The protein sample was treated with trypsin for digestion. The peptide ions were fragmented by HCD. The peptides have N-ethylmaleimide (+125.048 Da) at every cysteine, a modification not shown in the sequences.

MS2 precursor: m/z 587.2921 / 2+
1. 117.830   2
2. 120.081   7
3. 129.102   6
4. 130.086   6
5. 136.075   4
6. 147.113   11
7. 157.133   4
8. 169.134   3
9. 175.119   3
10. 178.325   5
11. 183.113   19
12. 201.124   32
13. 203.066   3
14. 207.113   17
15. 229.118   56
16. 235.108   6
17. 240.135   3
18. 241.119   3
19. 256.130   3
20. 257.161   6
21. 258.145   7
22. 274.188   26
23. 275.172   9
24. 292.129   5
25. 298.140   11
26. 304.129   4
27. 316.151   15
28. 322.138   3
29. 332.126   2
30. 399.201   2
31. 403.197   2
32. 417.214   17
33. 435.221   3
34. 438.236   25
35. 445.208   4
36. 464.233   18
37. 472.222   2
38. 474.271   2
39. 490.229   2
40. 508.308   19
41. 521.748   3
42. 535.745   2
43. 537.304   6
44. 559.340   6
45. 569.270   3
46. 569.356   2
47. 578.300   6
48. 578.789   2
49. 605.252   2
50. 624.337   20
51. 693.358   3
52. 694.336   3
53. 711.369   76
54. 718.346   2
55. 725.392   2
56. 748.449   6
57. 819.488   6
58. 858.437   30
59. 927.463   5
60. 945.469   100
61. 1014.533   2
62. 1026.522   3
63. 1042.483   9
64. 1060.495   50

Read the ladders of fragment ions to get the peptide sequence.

Neutral mass 1172.570 Da (precursor m/z 587.2921, 2+).

Take water plus a proton (19.018) as the start and read the y series from the C-terminus:
y1 147.113: +128.095 = K
y2 275.172: +128.059 = Q
y3 438.236: +163.064 = Y
y4 537.304: +99.068 = V
y5 624.337: +87.033 = S
y6 711.369: +87.032 = S
y7 858.437: +147.068 = F
y8 945.469: +87.032 = S
y9 1060.495: +115.026 = D
Last y ion to MH+: 113.08 = L/I

For the b series, read from the N-terminus and start from a proton (1.007):
b2 229.118: +228.111 = possibly D + L/I, or E + V, or M + P (order not shown)
b3 316.151: +87.033 = S

The assignment is LDSFSSVYQK, and calculation gives its mass as 1172.571 Da. Note that the steps do not separate L from I.

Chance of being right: 0.99
Fragment matches:
ion	m/z
y8	945.469
y6	711.369
b2	229.118
y9	1060.495
a2	201.124
y7	858.437
y3	438.236
y5	624.337
y8-H2O²⁺	464.233
internal SF-CO	207.113
b3	316.151
b3-H2O	298.140
y1	147.113
y2	275.172
y9-H2O	1042.483
y2-NH3	258.145
imm F	120.081
y4	537.304
internal SF	235.108
y1-H2O	129.102
y2-H2O	257.161
y1-NH3	130.086
y8-H2O	927.463
internal YQ	292.129
imm Y	136.075
b4-H2O	445.208
internal SFS-H2O	304.129
y6-NH3	694.336
y6-H2O	693.358
internal DS	203.066
y9-H2O²⁺	521.748
internal SFS	322.138
b7-H2O	718.346